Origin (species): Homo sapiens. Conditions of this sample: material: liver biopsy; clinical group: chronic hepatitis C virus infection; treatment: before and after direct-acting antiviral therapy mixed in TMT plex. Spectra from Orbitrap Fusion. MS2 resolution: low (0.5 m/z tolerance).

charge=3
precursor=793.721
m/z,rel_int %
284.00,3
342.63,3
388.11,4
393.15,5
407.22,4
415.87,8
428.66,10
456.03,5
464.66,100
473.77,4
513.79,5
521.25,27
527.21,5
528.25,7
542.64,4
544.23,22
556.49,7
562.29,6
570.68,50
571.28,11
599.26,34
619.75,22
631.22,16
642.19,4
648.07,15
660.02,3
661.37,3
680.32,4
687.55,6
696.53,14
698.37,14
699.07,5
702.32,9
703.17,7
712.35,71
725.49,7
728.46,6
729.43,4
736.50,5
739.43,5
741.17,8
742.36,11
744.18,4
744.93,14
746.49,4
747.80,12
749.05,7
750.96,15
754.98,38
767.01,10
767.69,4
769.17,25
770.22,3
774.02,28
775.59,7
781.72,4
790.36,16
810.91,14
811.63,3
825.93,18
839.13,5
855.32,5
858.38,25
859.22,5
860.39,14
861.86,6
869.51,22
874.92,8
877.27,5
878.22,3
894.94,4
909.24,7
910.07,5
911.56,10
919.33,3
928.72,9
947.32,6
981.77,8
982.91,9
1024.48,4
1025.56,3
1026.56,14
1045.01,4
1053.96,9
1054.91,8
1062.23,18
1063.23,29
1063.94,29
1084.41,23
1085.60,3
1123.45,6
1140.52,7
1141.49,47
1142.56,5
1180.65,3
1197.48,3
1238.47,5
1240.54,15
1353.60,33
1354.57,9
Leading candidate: [TMT6plex]-SAAS[Phospho]REDLVGPEVGASPQSGR
Certainty: 95%
Could also be: [TMT6plex]-S[Phospho]AASREDLVGPEVGASPQSGR (5%)
The fragments leave the site open.
Modifications: a TMT 6/10/11-plex tag on the N-terminus and phosphorylation on S4
Monoisotopic mass: 2378.1430 Da
Share of listed intensity explained: 53%
Cleavages seen: 10 of 20
Protein's organism: Homo sapiens
Precursor neutral mass: 2378.141 Da
Fragment annotation (best match): 342.63 is b5-H3PO4^2, 388.11 is b2, 407.22 is b6-H3PO4^2, 464.66 is b7-H3PO4^2, 521.25 is b8-H3PO4^2, 527.21 is y5-NH3, 528.25 is b4-H3PO4, 542.64 is y11^2, 544.23 is y5, 571.28 is y12^2 or b9-H3PO4^2, 599.26 is b10-H3PO4^2, 619.75 is b9^2, 631.22 is y6, 648.07 is b11-H3PO4^2 or b10^2, 702.32 is y7, 712.35 is b12-H3PO4^2, 742.36 is y8-NH3, 790.36 is b14-H3PO4^2 or y16-H2O^2, 810.91 is b13^2, 825.93 is b15-H3PO4^2, 858.38 is y9, 859.22 is y9+i, 869.51 is b16-H3PO4^2, 874.92 is b15^2, 982.91 is y20-H3PO4^2, 1053.96 is b20-H3PO4^2, 1084.41 is y11, 1085.60 is y11+i, 1123.45 is y12-H2O, 1140.52 is b9-H3PO4, 1141.49 is y12, 1142.56 is y12+i, 1197.48 is b10-H3PO4, 1238.47 is b9, 1240.54 is y13, 1353.60 is y14, 1354.57 is y14+i